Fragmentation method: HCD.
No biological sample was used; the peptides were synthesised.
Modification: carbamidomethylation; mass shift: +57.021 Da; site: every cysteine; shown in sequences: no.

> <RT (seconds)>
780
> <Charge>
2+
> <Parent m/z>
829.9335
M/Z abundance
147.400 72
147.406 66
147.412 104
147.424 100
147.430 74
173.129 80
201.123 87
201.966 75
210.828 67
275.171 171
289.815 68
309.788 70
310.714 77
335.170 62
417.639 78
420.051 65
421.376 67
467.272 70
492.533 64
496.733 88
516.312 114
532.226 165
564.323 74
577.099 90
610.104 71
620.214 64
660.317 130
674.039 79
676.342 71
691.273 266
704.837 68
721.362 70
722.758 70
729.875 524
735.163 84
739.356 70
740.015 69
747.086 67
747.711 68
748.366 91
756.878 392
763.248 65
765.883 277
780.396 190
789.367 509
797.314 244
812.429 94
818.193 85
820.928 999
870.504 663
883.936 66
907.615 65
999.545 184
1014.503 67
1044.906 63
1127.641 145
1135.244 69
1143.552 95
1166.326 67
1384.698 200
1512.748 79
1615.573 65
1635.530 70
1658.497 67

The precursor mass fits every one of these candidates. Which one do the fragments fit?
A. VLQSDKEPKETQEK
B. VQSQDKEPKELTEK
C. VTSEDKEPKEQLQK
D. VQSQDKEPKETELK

VTSEDKEPKEQLQK, listed as C. Match counts for b and y ions: 3 for A, 3 for B, 17 for C and 3 for D.

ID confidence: almost certain, 99%
Assigned peaks: 275.17 = y2 | 516.31 = y4 | 870.50 = y7 | 999.55 = y8 | 1127.64 = y9 | 564.32 = y9^2+ | 729.88 = y12^2+ | 780.40 = y13^2+ | 201.12 = b2 | 532.23 = b5 | 660.32 = b6 | 789.37 = b7 | 1014.50 = b9 | 1143.55 = b10 | 1384.70 = b12 | 1512.75 = b13 | 756.88 = b13^2+ | 721.36 = y12-NH3^2+ | 748.37 = b13-NH3^2+ | 173.13 = a2 | 820.93 = parent-H2O^2+